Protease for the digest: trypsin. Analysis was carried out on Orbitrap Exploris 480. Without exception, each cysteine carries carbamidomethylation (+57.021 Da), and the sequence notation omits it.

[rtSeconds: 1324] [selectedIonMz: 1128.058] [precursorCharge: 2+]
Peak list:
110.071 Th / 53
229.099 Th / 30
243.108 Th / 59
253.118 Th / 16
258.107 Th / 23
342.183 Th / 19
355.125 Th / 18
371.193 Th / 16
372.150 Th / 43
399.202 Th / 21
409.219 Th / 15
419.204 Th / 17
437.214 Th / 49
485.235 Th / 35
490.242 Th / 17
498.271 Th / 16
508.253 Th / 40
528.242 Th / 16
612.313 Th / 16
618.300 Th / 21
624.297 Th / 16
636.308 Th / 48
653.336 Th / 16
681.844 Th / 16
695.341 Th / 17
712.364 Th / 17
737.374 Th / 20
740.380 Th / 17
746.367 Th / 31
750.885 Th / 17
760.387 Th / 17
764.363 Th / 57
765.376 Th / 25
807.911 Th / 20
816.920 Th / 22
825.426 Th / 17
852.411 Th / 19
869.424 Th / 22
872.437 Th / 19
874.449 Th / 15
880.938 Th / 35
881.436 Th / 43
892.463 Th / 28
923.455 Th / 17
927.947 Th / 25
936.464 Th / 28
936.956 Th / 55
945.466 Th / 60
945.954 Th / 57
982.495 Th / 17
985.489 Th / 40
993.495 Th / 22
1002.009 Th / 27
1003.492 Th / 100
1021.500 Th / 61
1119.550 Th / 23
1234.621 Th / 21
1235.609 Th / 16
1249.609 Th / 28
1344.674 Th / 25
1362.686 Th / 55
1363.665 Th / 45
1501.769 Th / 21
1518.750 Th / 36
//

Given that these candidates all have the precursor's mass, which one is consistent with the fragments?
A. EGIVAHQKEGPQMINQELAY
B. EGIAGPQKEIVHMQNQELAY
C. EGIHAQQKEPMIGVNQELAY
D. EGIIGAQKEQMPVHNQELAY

C fits best. Matched b and y ions per candidate: 6 for A, 8 for B, 19 for C and 6 for D.

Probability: 99%
Annotated peaks: 110.071 (immonium H), 229.099 (int. PM), 243.108 (int. NQ), 253.118 (y2), 258.107 (int. QE), 342.183 (int. PMI), 371.193 (int. QEL), 372.150 (int. NQE), 399.202 (int. GVNQ), 409.219 (a4), 419.204 (b4-H2O), 437.214 (b4), 485.235 (int. NQEL), 490.242 (b5-H2O), 498.271 (int. PMIGV), 508.253 (b5), 612.313 (int. PMIGVN), 618.300 (b6-H2O), 636.308 (b6), 681.844 (b12^2), 737.374 (y13-H2O^2), 746.367 (y13^2), 750.885 (b14-H2O^2), 764.363 (b7), 807.911 (b15-H2O^2), 816.920 (b15^2), 872.437 (b16-NH3^2), 874.449 (y15^2), 880.938 (b16^2), 881.436 (b16^2+i), 892.463 (b8), 936.464 (b17-H2O^2), 936.956 (b17-NH3^2), 945.466 (b17^2), 993.495 (b18-NH3^2), 1002.009 (b18^2), 1003.492 (b9-H2O), 1021.500 (b9), 1119.550 (precursor-NH3^2), 1234.621 (y11), 1249.609 (b11), 1344.674 (b12-H2O), 1362.686 (b12), 1363.665 (y12), 1501.769 (b14-NH3), 1518.750 (b14)